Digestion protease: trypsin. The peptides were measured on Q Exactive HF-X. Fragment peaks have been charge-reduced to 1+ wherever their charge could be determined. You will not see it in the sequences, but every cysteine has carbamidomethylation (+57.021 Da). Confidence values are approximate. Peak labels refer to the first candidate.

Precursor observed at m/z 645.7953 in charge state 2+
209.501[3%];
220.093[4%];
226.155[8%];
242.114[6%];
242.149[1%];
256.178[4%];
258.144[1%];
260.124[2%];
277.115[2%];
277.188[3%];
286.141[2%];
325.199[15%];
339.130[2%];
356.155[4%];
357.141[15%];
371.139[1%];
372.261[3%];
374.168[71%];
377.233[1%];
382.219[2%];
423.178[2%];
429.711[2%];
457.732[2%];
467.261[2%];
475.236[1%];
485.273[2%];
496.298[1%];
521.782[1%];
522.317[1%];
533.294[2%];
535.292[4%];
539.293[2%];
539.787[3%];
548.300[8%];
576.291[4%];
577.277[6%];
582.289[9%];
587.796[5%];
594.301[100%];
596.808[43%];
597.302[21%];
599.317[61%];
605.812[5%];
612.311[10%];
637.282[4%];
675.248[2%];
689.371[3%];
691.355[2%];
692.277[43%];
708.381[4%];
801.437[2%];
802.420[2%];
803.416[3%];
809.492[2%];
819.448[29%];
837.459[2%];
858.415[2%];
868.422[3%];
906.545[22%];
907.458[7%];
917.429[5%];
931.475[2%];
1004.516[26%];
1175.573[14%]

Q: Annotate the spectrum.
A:
* 220.093 = y2 +SN
* 277.115 = y3 +G
* 374.168 = y4 +P
* 599.317 = y6 +PK
* 868.422 = y9 +GPD
* 256.178 = b2 +RV
* 423.178 = b3 +S(+79.97)
* 692.277 = b6 +GPD
* 917.429 = b8 +PK
* 356.155 = y4-H2O
* 357.141 = y4-NH3
* 582.289 = y6-NH3
* 325.199 = b3-H3PO4
* 382.219 = b4-H3PO4
* 594.301 = b6-H3PO4
* 675.248 = b6-NH3
* 691.355 = b7-H3PO4
* 819.448 = b8-H3PO4
* 596.808 = precursor-H3PO4++
* 637.282 = precursor-NH3++
* 226.155 = int. PK
* 242.114 = int. PGS
* 467.261 = int. PKPGS
* 535.292 = int. PDPKP

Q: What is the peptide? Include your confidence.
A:
1. RVS(+79.97)GPDPKPGSN (confidence 99%)

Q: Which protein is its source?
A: Ubiquitin-like modifier-activating enzyme 1 (UBA1, P22314), residues 11 to 22.

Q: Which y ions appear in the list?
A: y2, y3, y4, y6 and y9.

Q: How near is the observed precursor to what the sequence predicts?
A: -0.4 ppm, based on a calculated m/z of 645.7955.

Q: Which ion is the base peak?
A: The ion at m/z 594.301 is b6-H3PO4, corresponding to the first 6 residues (RVSGPD), charge 1+ after loss of phosphoric acid.